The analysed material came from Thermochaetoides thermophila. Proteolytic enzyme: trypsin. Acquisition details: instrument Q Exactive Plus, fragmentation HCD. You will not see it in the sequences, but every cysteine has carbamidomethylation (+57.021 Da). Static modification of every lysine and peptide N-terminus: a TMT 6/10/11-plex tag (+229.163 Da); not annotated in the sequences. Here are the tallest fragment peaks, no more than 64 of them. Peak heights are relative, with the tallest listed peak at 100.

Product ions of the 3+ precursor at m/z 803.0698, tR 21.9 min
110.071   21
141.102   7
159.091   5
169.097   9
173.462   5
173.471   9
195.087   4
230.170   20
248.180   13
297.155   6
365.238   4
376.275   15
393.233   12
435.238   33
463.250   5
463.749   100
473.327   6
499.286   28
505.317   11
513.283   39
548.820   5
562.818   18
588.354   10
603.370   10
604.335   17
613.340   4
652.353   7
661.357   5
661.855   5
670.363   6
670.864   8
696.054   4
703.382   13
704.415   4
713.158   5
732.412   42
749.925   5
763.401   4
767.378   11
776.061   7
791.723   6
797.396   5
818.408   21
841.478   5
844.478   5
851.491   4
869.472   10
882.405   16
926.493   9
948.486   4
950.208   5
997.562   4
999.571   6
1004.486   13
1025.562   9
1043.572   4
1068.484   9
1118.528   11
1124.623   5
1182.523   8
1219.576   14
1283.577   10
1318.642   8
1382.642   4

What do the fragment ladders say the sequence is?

The neutral mass of the precursor (m/z 803.0698, 3+) is 2406.188 Da.

The y series goes from the C-terminus, and its starting value is water plus a proton (19.018):
y1 376.275: +357.257 = K(+229.16)
y2 505.317: +129.042 = E
y3 652.353: +147.036 = M(+15.99)
y4 767.378: +115.025 = D
y5 882.405: +115.027 = D
y6 1068.484: +186.079 = W
y7 1182.523: +114.039 = N
y8 1283.577: +101.054 = T
y9 1382.642: +99.065 = V
Remaining mass between the last y ion and MH+: 1024.55 = a gap (residues unknown)

b series, read from the N-terminus, beginning at a proton (1.007):
b1 393.233: +392.226 = Y with the terminal +229.16
b3 603.370: +210.137 = a gap that may be L/I + P (this step gives no order)
b4 732.412: +129.042 = E
b5 869.472: +137.060 = H
b6 926.493: +57.021 = G
b7 1025.562: +99.069 = V
b8 1124.623: +99.061 = V

Result: Y{210.137}EHGVVTNWDDM[+15.9949]EK, incomplete where a mass is shown.

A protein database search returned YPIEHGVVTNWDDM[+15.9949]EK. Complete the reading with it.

210.137 = PI (calculated 210.137)
Peptide mass: 2406.193 Da (calculated).

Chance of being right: 0.99
Fragment matches: imm(H) (110.071), imm(W) (159.091), int. HG (195.087), whole tag (230.170), a1+ (365.238), y1+ (376.275), b1+ (393.233), b5++ (435.238), b6++ (463.749), y2+ (505.317), b7++ (513.283), b8++ (562.818), y3-CH4SO+ (588.354), b3+ (603.370), b9-H2O++ (604.335), b9++ (613.340), y3+ (652.353), b10-H2O++ (661.357), b10-NH3++ (661.855), b10++ (670.363), b10++ M+1 (670.864), y4-CH4SO+ (703.382), a4+ (704.415), b4+ (732.412), b11++ (763.401), y4+ (767.378), prec-NH3+++ (797.396), y5-CH4SO+ (818.408), a5+ (841.478), b5+ (869.472), y5+ (882.405), b6+ (926.493), a7+ (997.562), y6-CH4SO+ (1004.486), b7+ (1025.562), y6+ (1068.484), y7-CH4SO+ (1118.528), b8+ (1124.623), y7+ (1182.523), y8-CH4SO+ (1219.576), y8+ (1283.577), y9-CH4SO+ (1318.642), y9+ (1382.642)